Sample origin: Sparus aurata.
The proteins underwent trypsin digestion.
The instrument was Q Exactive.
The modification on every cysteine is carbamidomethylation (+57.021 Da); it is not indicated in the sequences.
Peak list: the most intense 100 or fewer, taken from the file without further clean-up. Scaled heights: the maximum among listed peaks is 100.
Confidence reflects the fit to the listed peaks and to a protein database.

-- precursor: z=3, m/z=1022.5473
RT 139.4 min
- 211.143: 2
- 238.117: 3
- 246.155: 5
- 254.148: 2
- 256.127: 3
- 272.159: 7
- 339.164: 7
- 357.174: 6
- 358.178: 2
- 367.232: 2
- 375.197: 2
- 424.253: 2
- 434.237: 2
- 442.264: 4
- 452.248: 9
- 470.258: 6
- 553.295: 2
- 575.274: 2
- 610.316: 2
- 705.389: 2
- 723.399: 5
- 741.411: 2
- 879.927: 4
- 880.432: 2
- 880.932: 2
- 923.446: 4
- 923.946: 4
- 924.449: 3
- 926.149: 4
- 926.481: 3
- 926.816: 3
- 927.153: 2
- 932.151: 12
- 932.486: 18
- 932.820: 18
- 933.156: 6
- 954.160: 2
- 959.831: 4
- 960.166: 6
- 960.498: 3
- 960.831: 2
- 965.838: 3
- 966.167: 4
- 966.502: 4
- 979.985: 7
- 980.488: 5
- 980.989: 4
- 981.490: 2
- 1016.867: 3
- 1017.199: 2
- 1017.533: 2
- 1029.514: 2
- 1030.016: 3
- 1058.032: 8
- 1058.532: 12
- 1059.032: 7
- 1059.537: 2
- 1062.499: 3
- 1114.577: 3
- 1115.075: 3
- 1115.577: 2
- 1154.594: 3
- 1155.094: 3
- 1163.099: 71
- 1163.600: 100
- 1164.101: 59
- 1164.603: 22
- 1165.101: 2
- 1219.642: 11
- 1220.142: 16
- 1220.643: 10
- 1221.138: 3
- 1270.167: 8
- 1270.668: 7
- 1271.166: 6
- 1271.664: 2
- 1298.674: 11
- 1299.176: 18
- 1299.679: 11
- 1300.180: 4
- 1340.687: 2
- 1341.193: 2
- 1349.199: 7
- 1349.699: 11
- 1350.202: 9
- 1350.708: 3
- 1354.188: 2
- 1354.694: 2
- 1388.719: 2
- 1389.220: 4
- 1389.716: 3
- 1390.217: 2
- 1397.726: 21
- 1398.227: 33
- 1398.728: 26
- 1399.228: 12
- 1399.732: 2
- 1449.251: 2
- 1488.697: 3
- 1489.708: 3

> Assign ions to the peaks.
246.155 y2, 375.197 y3, 575.274 y5, 1062.499 y10, 1488.697 y14, 879.927 y17++, 923.446 y18++, 979.985 y19++, 1029.514 y20++, 1058.032 y21++, 1114.577 y22++, 1163.099 y23++, 1219.642 y24++, 1270.167 y25++, 1298.674 y26++, 1349.199 y27++, 1397.726 y28++, 932.151 y28+++, 965.838 y29+++, 272.159 b3, 470.258 b5, 741.411 b8, 1154.594 y23-NH3++, 1340.687 y27-NH3++, 1388.719 y28-H2O++, 254.148 b3-H2O, 452.248 b5-H2O, 610.316 b7-H2O, 723.399 b8-H2O, 442.264 a5, 1016.867 prec-NH3+++, 211.143 internal-LP, 238.117 internal-PTG-H2O, 256.127 internal-PTG, 357.174 internal-TPTG, 358.178 internal-SGGR, 367.232 internal-PLGV, 880.432 y17++ 13C, 880.932 y17++ 13C2, 923.946 y18++ 13C, 924.449 y18++ 13C2, 932.486 y28+++ 13C, 932.820 y28+++ 13C2, 933.156 y28+++ 13C3, 966.167 y29+++ 13C, 966.502 y29+++ 13C2, 980.488 y19++ 13C, 980.989 y19++ 13C2, 981.490 y19++ 13C3, 1017.199 prec-NH3+++ 13C, 1017.533 prec-NH3+++ 13C2, 1030.016 y20++ 13C, 1058.532 y21++ 13C, 1059.032 y21++ 13C2, 1059.537 y21++ 13C3, 1115.075 y22++ 13C, 1115.577 y22++ 13C2, 1155.094 y23-NH3++ 13C, 1163.600 y23++ 13C, 1164.101 y23++ 13C2, 1164.603 y23++ 13C3, 1220.142 y24++ 13C, 1220.643 y24++ 13C2, 1221.138 y24++ 13C3, 1270.668 y25++ 13C, 1271.166 y25++ 13C2, 1271.664 y25++ 13C3, 1299.176 y26++ 13C, 1299.679 y26++ 13C2, 1300.180 y26++ 13C3, 1341.193 y27-NH3++ 13C, 1349.699 y27++ 13C, 1350.202 y27++ 13C2, 1350.708 y27++ 13C3, 1389.220 y28-H2O++ 13C, 1389.716 y28-H2O++ 13C2, 1390.217 y28-H2O++ 13C3, 1398.227 y28++ 13C, 1398.728 y28++ 13C2, 1399.228 y28++ 13C3, 1489.708 y14 13C

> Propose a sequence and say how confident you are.
GLTPTGTLPLGVLSGGRPSLESATVEAEEAR
Est. probability: 90%